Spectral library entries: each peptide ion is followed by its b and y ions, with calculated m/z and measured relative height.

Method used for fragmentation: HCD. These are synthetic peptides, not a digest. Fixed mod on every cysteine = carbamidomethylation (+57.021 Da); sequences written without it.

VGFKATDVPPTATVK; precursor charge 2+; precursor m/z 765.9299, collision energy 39
147.113 35 y1
157.097 7 b2
246.181 15 y2
304.166 6 b3
347.229 11 y3
360.190 2 b7(2+)
418.266 8 y4
432.261 3 b4
458.250 3 b9(2+)
503.298 13 b5
550.303 3 y11(2+)
604.345 3 b6
616.366 19 y6
713.419 100 y7
719.372 10 b7
812.488 11 y8
818.441 23 b8
927.515 5 y9
1028.562 7 y10
1099.599 6 y11

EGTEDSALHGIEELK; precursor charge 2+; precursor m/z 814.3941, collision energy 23
147.113 32 y1
260.197 77 y2
389.239 25 y3
417.162 8 b4
518.282 41 y4
532.189 28 b5
548.803 8 y10(2+)
606.317 9 y11(2+)
670.838 10 y12(2+)
684.799 27 b13(2+)
688.388 81 y6
690.258 6 b7
721.362 29 y13(2+)
741.341 18 b14(2+)
749.873 50 y14(2+)
803.342 21 b8
825.446 100 y7
938.531 45 y8
940.401 51 b9
997.422 7 b10
1009.568 35 y9
1096.600 40 y10
1110.506 26 b11
1211.627 22 y11
1239.549 21 b12
1340.669 6 y12
1368.591 44 b13
1481.675 25 b14

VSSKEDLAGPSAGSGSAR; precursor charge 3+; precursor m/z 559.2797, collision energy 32
175.119 6 y1
187.108 8 b2
239.124 2 y5(2+)
246.156 1 y2
323.656 1 b6(2+)
333.188 2 y3
380.198 1 b7(2+)
390.210 15 y4
395.196 53 y9(2+)
415.716 1 b8(2+)
423.707 11 y10(2+)
444.227 2 b9(2+)
477.242 20 y5
492.753 2 b10(2+)
531.277 2 b5
534.263 100 y6
536.269 4 b11(2+)
573.281 3 y13(2+)
600.299 1 b13(2+)
605.300 46 y7
646.304 9 b6
692.332 54 y8
701.850 1 y15(2+)
745.366 6 y16(2+)
759.388 14 b7
788.882 8 y17(2+)
789.385 23 y9
830.425 17 b8
846.406 17 y10
887.447 28 b9
917.444 5 y11
1030.528 1 y12
1071.532 1 b11
1145.555 1 y13
1274.597 1 y14

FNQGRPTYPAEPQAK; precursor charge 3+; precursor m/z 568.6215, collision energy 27
147.113 6 y1
218.150 4 y2
222.134 1 y4(2+)
262.119 23 b2
302.154 2 b5(2+)
346.208 1 y3
370.701 93 y7(2+)
390.177 4 b3
401.204 5 b7(2+)
443.261 32 y4
452.232 3 y8(2+)
482.735 13 b8(2+)
531.262 4 b9(2+)
551.282 3 y10(2+)
566.780 2 b10(2+)
572.304 9 y5
603.300 5 b5
629.333 2 y11(2+)
631.302 2 b11(2+)
643.341 19 y6
657.844 57 y12(2+)
700.353 4 b6
721.873 100 y13(2+)
740.394 74 y7
778.894 48 y14(2+)
801.400 7 b7
903.457 2 y8
964.464 23 b8
1004.505 1 y9
1101.557 2 y10
1261.596 1 b11

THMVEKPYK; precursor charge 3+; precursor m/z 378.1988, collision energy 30
147.113 50 y1
204.118 31 y3(2+)
235.115 6 b4(2+)
239.114 86 b2
310.176 51 y2
370.154 66 b3
382.221 5 y6(2+)
407.229 100 y3
469.223 22 b4
516.271 7 y8(2+)
535.324 6 y4
598.265 7 b5
763.435 16 y6